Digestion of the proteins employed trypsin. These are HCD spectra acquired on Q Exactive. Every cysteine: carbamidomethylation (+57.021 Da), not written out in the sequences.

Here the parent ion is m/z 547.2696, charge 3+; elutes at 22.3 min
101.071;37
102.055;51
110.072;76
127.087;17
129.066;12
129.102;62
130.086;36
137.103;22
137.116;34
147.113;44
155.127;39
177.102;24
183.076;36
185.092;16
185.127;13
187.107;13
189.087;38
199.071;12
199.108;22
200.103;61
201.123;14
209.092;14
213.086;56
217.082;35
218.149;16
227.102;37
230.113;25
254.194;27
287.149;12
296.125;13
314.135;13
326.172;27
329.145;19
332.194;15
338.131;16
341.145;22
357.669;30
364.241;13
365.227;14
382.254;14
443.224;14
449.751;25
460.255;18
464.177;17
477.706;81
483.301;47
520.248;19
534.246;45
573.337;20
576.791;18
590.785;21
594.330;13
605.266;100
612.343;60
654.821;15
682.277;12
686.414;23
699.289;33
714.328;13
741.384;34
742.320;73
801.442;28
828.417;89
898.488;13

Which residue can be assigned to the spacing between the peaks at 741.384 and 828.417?
Gap of 87.033 observed, consistent with residue mass 87.032 for serine (S).

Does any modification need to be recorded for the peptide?
Yes, a heavy SILAC label on K15.

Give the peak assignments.
ion	m/z
y1	155.127
y2	254.194
y3	382.254
y4	483.301
y5	612.343
y6	741.384
y7	828.417
b2	200.103
b3	329.145
b7	699.289
y1-18	137.116
y3-18	364.241
y3-17	365.227
y5-18	594.330
b2-17	183.076
int PES-18	296.125
int PES	314.135
imm Q	101.071
imm E	102.055

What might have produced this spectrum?
- AQEPESGLSEETQVK[Label:13C(6)15N(2)], 0.99

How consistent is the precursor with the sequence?
The theoretical value, m/z 547.2682, yields a relative error of +2.5 ppm.

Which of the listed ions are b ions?
b2, b3 and b7.

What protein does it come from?
DNA-dependent protein kinase catalytic subunit (PRKDC, P78527), residues 4091 to 4105.

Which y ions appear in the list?
y1, y2, y3, y4, y5, y6 and y7.